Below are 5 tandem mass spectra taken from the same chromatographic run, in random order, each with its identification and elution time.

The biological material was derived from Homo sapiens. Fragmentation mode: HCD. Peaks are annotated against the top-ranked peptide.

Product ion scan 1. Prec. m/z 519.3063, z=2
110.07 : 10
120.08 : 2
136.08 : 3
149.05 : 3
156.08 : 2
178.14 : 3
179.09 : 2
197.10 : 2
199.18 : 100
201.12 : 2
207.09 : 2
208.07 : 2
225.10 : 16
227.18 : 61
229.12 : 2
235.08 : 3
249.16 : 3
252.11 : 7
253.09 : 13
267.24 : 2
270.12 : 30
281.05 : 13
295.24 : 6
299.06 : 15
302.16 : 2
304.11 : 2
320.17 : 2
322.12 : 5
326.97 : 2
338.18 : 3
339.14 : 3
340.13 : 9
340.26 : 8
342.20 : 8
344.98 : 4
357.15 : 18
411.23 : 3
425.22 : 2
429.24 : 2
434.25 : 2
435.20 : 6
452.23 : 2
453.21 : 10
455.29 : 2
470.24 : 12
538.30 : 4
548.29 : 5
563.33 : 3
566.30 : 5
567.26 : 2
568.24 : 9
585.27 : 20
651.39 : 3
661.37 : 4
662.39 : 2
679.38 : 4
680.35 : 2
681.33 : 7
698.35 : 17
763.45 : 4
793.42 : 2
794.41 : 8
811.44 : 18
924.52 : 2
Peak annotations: 270.12 is y2 +HN | 357.15 is y3 +S | 470.24 is y4 +L | 585.27 is y5 +D | 698.35 is y6 +L | 811.44 is y7 +L | 924.52 is y8 +L | 227.18 is b2 +LL | 340.26 is b3 +L | 252.11 is y2-H2O | 253.09 is y2-NH3 | 339.14 is y3-H2O | 340.13 is y3-NH3 | 452.23 is y4-H2O | 453.21 is y4-NH3 | 567.26 is y5-H2O | 568.24 is y5-NH3 | 681.33 is y6-NH3 | 793.42 is y7-H2O | 794.41 is y7-NH3 | 199.18 is a2 | 197.10 is int(SH-CO) | 201.12 is int(LS) | 207.09 is int(SH-H2O) | 225.10 is int(SH) | 229.12 is int(LD) | 320.17 is int(LSH-H2O) | 338.18 is int(LSH) | 342.20 is int(LLD) | 429.24 is int(LDLS) | 455.29 is int(LLLD) | 110.07 is Imm-H
Call: LLLLDLSHN - secure
Eluted at 48.0 min

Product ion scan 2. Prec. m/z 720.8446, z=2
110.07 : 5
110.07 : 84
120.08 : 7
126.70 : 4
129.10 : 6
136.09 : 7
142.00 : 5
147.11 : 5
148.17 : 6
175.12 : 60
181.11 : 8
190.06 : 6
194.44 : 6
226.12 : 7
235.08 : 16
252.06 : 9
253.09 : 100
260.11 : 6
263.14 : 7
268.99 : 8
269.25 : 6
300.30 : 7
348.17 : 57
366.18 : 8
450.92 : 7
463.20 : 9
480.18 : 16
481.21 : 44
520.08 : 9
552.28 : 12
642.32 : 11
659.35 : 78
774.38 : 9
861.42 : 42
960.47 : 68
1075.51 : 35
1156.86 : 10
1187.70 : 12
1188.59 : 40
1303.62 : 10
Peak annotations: 175.12 is y1 +R | 659.35 is y5 | 774.38 is y6 +D | 861.42 is y7 +S | 960.47 is y8 +V | 1075.51 is y9 +D | 1188.59 is y10 +L | 1303.62 is y11 +D | 253.09 is b2 +HD | 366.18 is b3 +L | 481.21 is b4 +D | 642.32 is y5-NH3 | 235.08 is b2-H2O | 348.17 is b3-H2O | 463.20 is b4-H2O | 110.07 is Imm-H
Call: HDLDVSDNQLER - secure
Eluted at 34.3 min

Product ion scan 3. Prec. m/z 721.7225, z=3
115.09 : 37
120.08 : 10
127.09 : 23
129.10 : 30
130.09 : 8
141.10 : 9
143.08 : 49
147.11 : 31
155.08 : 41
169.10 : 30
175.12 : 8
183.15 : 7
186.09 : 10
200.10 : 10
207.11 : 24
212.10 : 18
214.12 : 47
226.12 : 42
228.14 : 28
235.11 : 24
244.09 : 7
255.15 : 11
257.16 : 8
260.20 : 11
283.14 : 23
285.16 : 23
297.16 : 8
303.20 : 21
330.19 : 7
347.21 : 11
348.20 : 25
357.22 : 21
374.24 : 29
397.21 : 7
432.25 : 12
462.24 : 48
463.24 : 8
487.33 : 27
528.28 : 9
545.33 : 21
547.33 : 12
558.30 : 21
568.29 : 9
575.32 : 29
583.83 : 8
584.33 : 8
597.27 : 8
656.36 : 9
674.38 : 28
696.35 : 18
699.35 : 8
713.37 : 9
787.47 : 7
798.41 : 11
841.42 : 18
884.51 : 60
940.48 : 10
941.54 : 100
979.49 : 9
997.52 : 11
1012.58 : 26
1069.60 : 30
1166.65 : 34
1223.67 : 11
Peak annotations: 147.11 is y1 +K | 303.20 is y3 +GV | 432.25 is y4 +E | 545.33 is y5 +L | 674.38 is y6 +E | 787.47 is y7 +L | 884.51 is y8 +P | 941.54 is y9 +G | 1012.58 is y10 +A | 1069.60 is y11 +G | 1166.65 is y12 +P | 583.83 is y12 2+ | 1223.67 is y13 +G | 143.08 is b2 +AA | 214.12 is b3 +A | 285.16 is b4 +A | 713.37 is b8 | 841.42 is b9 +Q | 940.48 is b10 +V | 997.52 is b11 +G | 129.10 is y1-H2O | 130.09 is y1-NH3 | 656.36 is y6-H2O | 575.32 is y12-NH3 2+ | 462.24 is b10-NH3 2+ | 979.49 is b11-H2O | 115.09 is a2 | 257.16 is a4 | 127.09 is int(GP-CO) | 155.08 is int(GP) | 186.09 is int(GQ) | 200.10 is int(AQ) | 212.10 is int(GPG) | 226.12 is int(PGA) | 228.14 is int(QV) | 244.09 is int(QD) | 283.14 is int(GPGA) | 397.21 is int(GPLE) | 584.33 is y12 2+ 13C
Call: AAAAQDKGQVGPGAGPLELEGVK - secure
Eluted at 37.8 min

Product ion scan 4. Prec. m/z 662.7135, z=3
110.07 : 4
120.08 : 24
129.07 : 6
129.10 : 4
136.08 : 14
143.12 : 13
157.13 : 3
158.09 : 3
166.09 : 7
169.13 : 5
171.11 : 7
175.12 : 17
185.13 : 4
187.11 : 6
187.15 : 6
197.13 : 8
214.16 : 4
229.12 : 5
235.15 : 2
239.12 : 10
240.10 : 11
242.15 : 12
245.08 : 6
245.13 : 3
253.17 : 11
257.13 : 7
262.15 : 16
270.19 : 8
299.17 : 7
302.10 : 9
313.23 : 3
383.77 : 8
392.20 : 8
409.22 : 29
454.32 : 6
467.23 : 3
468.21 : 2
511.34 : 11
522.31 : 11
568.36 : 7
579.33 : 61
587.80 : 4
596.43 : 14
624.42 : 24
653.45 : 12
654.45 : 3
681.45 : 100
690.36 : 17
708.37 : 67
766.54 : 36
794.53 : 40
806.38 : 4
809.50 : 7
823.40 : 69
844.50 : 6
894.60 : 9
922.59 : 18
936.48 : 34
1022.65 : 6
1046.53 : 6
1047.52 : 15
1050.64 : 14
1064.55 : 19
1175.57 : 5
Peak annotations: 175.12 is y1 +R | 262.15 is y2 +S | 409.22 is y3 +F | 522.31 is y4 +L | 579.33 is y5 +G | 708.37 is y6 +E | 823.40 is y7 +D | 936.48 is y8 +L | 1064.55 is y9 +Q | 270.19 is b2 +LR | 454.32 is b4 +LA | 511.34 is b5 +G | 624.42 is b6 +L | 681.45 is b7 +G | 794.53 is b8 +L | 922.59 is b9 +Q | 1050.64 is b10 +Q | 158.09 is y1-NH3 | 245.13 is y2-NH3 | 392.20 is y3-NH3 | 690.36 is y6-H2O | 806.38 is y7-NH3 | 1046.53 is y9-H2O | 1047.52 is y9-NH3 | 1175.57 is y10-NH3 | 587.80 is y10-H2O 2+ | 253.17 is b2-NH3 | 596.43 is a6 | 653.45 is a7 | 766.54 is a8 | 894.60 is a9 | 1022.65 is a10 | 129.07 is int(AG) | 143.12 is int(GL-CO) | 157.13 is int(LA-CO) | 171.11 is int(GL) | 185.13 is int(LA) | 214.16 is int(LQ-CO) | 229.12 is int(LD) | 242.15 is int(LQ) | 245.08 is int(DE) | 257.13 is int(QQ) | 299.17 is int(GLQ) | 302.10 is int(DEG) | 120.08 is Imm-F
Call: LRLAGLGLQQLDEGLFSR - secure
Eluted at 57.3 min

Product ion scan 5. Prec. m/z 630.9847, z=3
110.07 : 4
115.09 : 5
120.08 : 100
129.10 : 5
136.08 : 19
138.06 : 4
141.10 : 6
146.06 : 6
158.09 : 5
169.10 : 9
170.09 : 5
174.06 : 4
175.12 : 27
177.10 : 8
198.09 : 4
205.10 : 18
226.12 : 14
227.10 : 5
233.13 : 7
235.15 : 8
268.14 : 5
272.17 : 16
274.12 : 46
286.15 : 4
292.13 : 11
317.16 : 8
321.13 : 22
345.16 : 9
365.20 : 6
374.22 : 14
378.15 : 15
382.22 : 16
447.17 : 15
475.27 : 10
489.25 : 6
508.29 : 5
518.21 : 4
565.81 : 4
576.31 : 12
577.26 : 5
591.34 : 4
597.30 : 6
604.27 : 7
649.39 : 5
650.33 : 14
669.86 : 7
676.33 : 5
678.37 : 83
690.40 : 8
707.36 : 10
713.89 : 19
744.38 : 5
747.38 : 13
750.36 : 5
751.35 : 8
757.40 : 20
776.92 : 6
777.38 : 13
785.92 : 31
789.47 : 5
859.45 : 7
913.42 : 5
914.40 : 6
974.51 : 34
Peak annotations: 175.12 is y1 +R | 374.22 is y3 +AQ | 475.27 is y4 +T | 576.31 is y5 +T | 707.36 is y6 +M | 974.51 is y9 +PVA | 565.81 is y10 2+ +R | 678.37 is y12 2+ +PQ | 713.89 is y13 2+ +A | 757.40 is y14 2+ +S | 785.92 is y15 2+ +G | 859.45 is y16 2+ +F | 174.06 is b1 +(ac)-M | 321.13 is b2 +F | 378.15 is b3 +G | 158.09 is y1-NH3 | 286.15 is y2-NH3 | 669.86 is y12-NH3 2+ | 447.17 is b4-H2O | 518.21 is b5-H2O | 750.36 is b14-H2O 2+ | 146.06 is a1 | 141.10 is int(AP-CO) | 169.10 is int(AP) | 177.10 is int(FG-CO) | 205.10 is int(FG) | 226.12 is int(PQ) | 274.12 is int(FGS-H2O) | 292.13 is int(FGS) | 382.22 is int(PQR) | 120.08 is Imm-F
Call: (ac)-MFGSAPQRPVAMTTAQR - secure
Eluted at 40.6 min